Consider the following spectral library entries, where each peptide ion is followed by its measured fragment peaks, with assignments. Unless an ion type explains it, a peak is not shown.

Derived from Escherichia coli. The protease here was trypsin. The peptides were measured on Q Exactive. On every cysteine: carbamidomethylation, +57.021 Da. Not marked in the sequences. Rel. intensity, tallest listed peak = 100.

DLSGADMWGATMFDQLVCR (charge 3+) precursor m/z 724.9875
BEGIN PEAKS
101.07: 9 = Q immonium
104.05: 18 = M immonium
120.08: 31 = F immonium
159.09: 24 = W immonium
175.12: 18 = y1
201.12: 100 = a2
229.12: 24 = b2
244.09: 8 = int(DQ)
318.12: 11 = y2-NH3
331.12: 15 = int(SGAD)
335.15: 24 = y2
417.19: 8 = y3-NH3
434.22: 16 = y3
547.30: 8 = y4
675.36: 16 = y5
690.28: 8 = b7
790.39: 13 = y6
937.46: 36 = y7
END PEAKS
Confidence: 0.99

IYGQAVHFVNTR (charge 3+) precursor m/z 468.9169
BEGIN PEAKS
101.07: 12 = Q immonium
110.07: 48 = H immonium
120.08: 21 = F immonium
136.08: 100 = Y immonium
175.12: 22 = y1
186.09: 45 = int(GQ)
249.16: 38 = a2
257.12: 14 = int(GQA)
349.15: 10 = int(YGQ)
387.21: 27 = y6++
489.28: 12 = y4
564.80: 49 = y10++
636.35: 28 = y5
646.33: 17 = y11++
773.41: 42 = y6
872.48: 11 = y7
943.51: 17 = y8
END PEAKS
Confidence: 0.99

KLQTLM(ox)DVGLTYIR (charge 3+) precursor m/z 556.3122
BEGIN PEAKS
104.05: 10 = M immonium
136.08: 41 = Y immonium
158.09: 15 = y1-NH3
175.12: 44 = y1
254.15: 12 = int(GLT-H2O)
271.18: 10 = y2-NH3
272.16: 10 = int(GLT)
288.20: 8 = y2
325.19: 6 = int(LQT-H2O)
343.20: 7 = int(LQT)
352.71: 10 = y6-H2O++
370.25: 10 = b3
376.15: 6 = int(LM(ox)D)
451.27: 27 = y3
471.29: 9 = b4
477.20: 10 = int(TLM(ox)D)
552.31: 42 = y4
566.37: 8 = b5-H2O
584.38: 15 = b5
665.40: 9 = y5
722.42: 100 = y6
731.41: 9 = b6
782.44: 7 = b7-CH4SO
846.44: 28 = b7
936.51: 6 = y8
END PEAKS
Confidence: 0.99

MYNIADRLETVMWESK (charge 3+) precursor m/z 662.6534
BEGIN PEAKS
102.06: 2 = E immonium
104.05: 44 = M immonium
129.10: 27 = y1-H2O
130.09: 12 = y1-NH3
136.08: 40 = Y immonium
147.11: 15 = y1
159.09: 45 = W immonium
173.13: 2 = int(TV-CO)
183.11: 2 = int(TV-H2O)
200.14: 11 = int(NI-CO)
201.12: 2 = int(TV)
216.13: 12 = y2-H2O
228.13: 2 = int(NI)
234.14: 45 = y2
267.12: 100 = a2
278.11: 10 = int(YN)
288.13: 2 = int(WE-CO)
290.13: 5 = int(MW-CO)
295.11: 26 = b2
316.13: 5 = int(WE)
318.13: 5 = int(MW)
345.18: 11 = y3-H2O
363.19: 8 = y3
391.20: 2 = int(YNI)
409.15: 16 = b3
447.17: 2 = int(MWE)
549.27: 9 = y4
639.83: 3 = y10++
680.31: 10 = y5
732.86: 17 = y12++
789.40: 12 = y13++
837.92: 3 = y14-NH3++
846.42: 34 = y14++
880.42: 2 = y7
927.96: 15 = y15++
1278.65: 2 = y10
1279.65: 2 = y10 iso1
1306.64: 4 = b11
END PEAKS
Confidence: 0.99

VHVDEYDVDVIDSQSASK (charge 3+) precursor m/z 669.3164
BEGIN PEAKS
129.10: 27 = y1-H2O
136.08: 17 = Y immonium
237.13: 36 = b2
330.13: 10 = int(DVD)
336.20: 15 = b3
392.21: 28 = y4
580.27: 27 = b5
607.30: 35 = y6
722.33: 100 = y7
743.33: 20 = b6
835.41: 74 = y8
840.35: 14 = b7-H2O
858.36: 69 = b7
934.49: 21 = y9
1049.51: 19 = y10
1072.46: 62 = b9
1171.52: 24 = b10
END PEAKS
Confidence: 0.99